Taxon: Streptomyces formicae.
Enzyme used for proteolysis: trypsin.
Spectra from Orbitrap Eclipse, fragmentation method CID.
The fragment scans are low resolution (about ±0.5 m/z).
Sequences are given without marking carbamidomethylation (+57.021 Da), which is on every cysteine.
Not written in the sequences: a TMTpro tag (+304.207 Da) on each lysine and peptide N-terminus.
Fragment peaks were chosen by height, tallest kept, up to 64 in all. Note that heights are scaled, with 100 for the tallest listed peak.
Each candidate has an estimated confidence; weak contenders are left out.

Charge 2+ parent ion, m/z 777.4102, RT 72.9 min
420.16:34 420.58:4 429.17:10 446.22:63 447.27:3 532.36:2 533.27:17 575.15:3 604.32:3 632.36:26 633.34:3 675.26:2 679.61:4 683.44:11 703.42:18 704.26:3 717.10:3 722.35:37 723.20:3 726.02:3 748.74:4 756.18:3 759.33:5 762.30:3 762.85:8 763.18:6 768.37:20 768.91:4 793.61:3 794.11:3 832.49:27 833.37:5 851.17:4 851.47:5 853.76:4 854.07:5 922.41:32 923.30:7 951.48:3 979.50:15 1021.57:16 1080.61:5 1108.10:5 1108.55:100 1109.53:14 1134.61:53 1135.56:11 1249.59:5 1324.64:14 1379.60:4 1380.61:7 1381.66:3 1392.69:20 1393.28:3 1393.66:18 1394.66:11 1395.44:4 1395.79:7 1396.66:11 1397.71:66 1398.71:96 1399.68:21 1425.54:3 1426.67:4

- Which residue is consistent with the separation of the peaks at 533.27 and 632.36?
  Subtraction gives 99.09, which matches the residue mass of valine (V) (99.07).

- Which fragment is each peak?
  b1 at 420.16, y4-NH3 at 429.17, y4 at 446.22, y4 isotope at 447.27, b2 at 533.27, a3 at 604.32, b3 at 632.36, b3 isotope at 633.34, b4 at 703.42, y6 at 722.35, y6 isotope at 723.20, p-H2O^2 at 768.37, b5 at 832.49, y7 at 851.47, y8 at 922.41, y8 isotope at 923.30, b6 at 979.50, y9 at 1021.57, a7 at 1080.61, b7 at 1108.55, b7 isotope at 1109.53, y10 at 1134.61, y10 isotope at 1135.56, b10 at 1379.60

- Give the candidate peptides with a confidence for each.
  DLVAEFEPSSR
Assignment confidence: 0.99

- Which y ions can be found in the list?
  y4, y6, y7, y8, y9 and y10.

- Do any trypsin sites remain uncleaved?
  Count: 0.